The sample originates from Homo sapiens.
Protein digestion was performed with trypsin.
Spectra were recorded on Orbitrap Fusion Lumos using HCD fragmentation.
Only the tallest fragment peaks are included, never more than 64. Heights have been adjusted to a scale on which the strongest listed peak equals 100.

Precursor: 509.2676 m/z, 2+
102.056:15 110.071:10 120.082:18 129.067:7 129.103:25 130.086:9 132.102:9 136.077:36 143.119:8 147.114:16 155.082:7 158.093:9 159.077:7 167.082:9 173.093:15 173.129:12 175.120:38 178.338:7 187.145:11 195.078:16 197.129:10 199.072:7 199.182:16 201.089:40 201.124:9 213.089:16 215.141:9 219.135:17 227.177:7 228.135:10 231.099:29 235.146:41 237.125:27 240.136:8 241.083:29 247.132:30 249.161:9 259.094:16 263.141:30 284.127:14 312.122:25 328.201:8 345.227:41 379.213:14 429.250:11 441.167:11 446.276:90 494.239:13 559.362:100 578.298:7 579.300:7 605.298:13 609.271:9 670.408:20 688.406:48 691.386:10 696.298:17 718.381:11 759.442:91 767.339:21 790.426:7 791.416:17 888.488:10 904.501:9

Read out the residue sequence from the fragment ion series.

Taking the precursor at m/z 509.2676 with its charge of 2+, we get a neutral mass of 1016.521 Da.

y series, C-terminal residue first, counted from water plus a proton (19.018):
y1 175.120: +156.102 = R
y3 345.227: +170.107 = maybe A + V, or G + L/I; order not shown
y4 446.276: +101.049 = T
y5 559.362: +113.086 = L/I
y6 688.406: +129.044 = E
y7 759.442: +71.036 = A
y8 888.488: +129.046 = perhaps E
From the end of the y ladder to the whole peptide (MH+): 129.04 = E

Together the steps give E(129.046 Da)AELT(170.107 Da)R, with each open stretch written as its mass. L = Leu or Ile.

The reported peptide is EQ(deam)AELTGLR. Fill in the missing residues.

- Q(deam): calculated 129.043, observed 129.046
- GL: calculated 170.106, observed 170.107
Peptide mass: 1016.514 Da (calculated).

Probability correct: 0.99
Assigned peaks: 102.056 is a1; 158.093 is y1-NH3; 159.077 is internal TG; 173.093 is internal Q(deam)A-CO; 175.120 is y1; 187.145 is internal LT-CO; 197.129 is internal LT-H2O; 201.089 is internal Q(deam)A; 215.141 is internal LT; 231.099 is a2; 241.083 is b2-H2O; 259.094 is b2; 312.122 is b3-H2O; 328.201 is y3-NH3; 345.227 is y3; 429.250 is y4-NH3; 441.167 is b4-H2O; 446.276 is y4; 559.362 is y5; 688.406 is y6; 759.442 is y7; 888.488 is y8